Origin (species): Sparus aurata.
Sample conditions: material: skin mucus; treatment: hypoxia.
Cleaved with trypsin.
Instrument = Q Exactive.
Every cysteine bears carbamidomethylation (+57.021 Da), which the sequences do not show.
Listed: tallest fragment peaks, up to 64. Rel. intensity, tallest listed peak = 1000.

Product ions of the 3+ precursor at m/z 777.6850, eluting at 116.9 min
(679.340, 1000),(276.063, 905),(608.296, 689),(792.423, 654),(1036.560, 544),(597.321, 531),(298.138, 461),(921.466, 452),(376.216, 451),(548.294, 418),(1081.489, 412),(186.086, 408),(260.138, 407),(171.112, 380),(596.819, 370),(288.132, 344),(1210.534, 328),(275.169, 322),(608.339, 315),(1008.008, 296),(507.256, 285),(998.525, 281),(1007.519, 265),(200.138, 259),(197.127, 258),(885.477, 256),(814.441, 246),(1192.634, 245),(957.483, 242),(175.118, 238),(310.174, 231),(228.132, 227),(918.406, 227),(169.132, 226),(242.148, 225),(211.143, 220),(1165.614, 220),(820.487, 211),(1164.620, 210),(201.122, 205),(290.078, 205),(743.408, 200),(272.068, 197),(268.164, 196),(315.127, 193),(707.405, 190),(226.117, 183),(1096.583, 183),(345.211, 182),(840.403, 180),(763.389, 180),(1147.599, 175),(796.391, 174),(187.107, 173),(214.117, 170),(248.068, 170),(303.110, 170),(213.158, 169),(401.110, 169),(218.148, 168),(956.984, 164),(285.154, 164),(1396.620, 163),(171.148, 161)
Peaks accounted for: 200.138 -> y2-H2O+ | 201.122 -> y2-NH3+ | 218.148 -> y2+ | 260.138 -> a2+ | 275.169 -> y3+ | 285.154 -> int. VGQ | 288.132 -> b2+ | 315.127 -> int. GQE | 376.216 -> y4+ | 507.256 -> y5+ | 608.296 -> y6+ | 679.340 -> y7+ | 792.423 -> y8+ | 918.406 -> b8-H2O+ | 921.466 -> y9+ | 1081.489 -> y10+ | 1210.534 -> y11+
Candidates, best first:
* TWSNNFSVGQECELATMTGAK (confidence 99%)
Modifications: only the fixed ones
Precursor error: +1.0 ppm
Intensity explained: 35%
Taxon: Sparus aurata
Measured neutral mass: 2330.033 Da